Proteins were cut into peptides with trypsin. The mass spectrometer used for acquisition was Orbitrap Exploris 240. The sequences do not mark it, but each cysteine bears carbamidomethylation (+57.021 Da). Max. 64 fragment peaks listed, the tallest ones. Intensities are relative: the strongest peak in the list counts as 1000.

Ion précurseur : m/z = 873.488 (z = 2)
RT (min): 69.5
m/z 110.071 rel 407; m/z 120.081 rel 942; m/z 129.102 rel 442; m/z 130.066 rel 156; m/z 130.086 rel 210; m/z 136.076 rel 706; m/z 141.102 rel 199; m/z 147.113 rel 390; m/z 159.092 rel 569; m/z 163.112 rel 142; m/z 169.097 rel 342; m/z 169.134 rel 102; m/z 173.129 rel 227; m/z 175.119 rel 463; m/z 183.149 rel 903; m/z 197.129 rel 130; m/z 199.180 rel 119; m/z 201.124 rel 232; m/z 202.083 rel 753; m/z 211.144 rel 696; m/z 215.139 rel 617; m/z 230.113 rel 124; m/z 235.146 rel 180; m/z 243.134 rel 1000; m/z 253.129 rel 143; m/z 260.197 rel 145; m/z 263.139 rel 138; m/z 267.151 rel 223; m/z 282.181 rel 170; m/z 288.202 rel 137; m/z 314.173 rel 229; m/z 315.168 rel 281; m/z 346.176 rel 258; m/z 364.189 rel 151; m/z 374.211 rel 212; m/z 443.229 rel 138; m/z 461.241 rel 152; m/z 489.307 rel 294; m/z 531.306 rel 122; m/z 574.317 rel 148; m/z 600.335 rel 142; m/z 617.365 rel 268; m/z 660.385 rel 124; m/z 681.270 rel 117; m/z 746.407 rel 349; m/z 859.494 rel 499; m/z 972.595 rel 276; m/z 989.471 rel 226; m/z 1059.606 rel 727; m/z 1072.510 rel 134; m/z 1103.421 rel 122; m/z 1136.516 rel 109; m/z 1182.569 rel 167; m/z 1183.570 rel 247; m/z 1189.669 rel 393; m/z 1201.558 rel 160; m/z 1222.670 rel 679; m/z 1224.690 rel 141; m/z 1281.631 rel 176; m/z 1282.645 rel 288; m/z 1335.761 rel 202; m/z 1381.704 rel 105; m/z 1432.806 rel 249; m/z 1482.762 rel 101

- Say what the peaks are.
  y1 +K 147.113 | y2 +L 260.197 | y4 +TQ 489.307 | y5 +Q 617.365 | y6 +E 746.407 | y7 +L 859.494 | y9 +SL 1059.606 | y10 +Y 1222.670 | y11 +L 1335.761 | y12 +P 1432.806 | b2 +IE 243.134 | b3 +A 314.173 | y1-H2O 129.102 | y1-NH3 130.086 | y5-NH3 600.335 | a2 215.139 | internal APL 282.181 | internal LYS-H2O 346.176 | internal LYS 364.189 | internal PLY 374.211 | internal PLYS 461.241 | immonium Y 136.076

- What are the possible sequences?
  IEAPLYSLLEQTQLK [confident]